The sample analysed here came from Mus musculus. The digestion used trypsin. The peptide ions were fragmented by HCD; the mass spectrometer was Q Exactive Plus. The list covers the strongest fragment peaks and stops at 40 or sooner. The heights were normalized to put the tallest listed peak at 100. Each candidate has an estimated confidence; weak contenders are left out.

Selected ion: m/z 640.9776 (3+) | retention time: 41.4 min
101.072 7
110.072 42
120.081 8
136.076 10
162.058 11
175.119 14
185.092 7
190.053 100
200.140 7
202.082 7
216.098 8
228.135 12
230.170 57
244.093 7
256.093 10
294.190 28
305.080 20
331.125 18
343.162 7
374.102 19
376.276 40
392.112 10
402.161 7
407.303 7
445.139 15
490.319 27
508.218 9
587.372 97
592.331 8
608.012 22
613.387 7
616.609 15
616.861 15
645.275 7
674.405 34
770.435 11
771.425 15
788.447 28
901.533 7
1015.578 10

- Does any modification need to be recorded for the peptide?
  Yes. Present: acetylation on the N-terminus, oxidation on M1 and a TMT 6/10/11-plex tag on K15.

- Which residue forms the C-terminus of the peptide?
  That is lysine (K).

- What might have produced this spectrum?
  [Acetyl]-M[Oxidation]DSASQDINLNSPNK[TMT6plex]
Certainty: 0.99
Alternative assignments: -

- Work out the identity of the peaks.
  376.276 y1
490.319 y2
587.372 y3
294.190 y3 2+
674.405 y4
788.447 y5
901.533 y6
1015.578 y7
190.053 b1
305.080 b2
392.112 b3
770.435 y5-H2O
771.425 y5-NH3
374.102 b3-H2O
445.139 b4-H2O
162.058 a1
185.092 internal SP
200.140 internal IN-CO
202.082 internal NS
216.098 internal SQ
228.135 internal IN
244.093 internal QD
331.125 internal SQD
343.162 internal DIN
402.161 internal ASQD
101.072 imm(Q)
230.170 cleaved tag

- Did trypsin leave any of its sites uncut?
  None.

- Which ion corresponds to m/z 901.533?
  m/z 901.533 = y6; the last 6 residues (LNSPNK), charge 1+.

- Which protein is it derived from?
  Tumor protein D54 (Tpd52l2, Q9CYZ2), residues 1 to 15.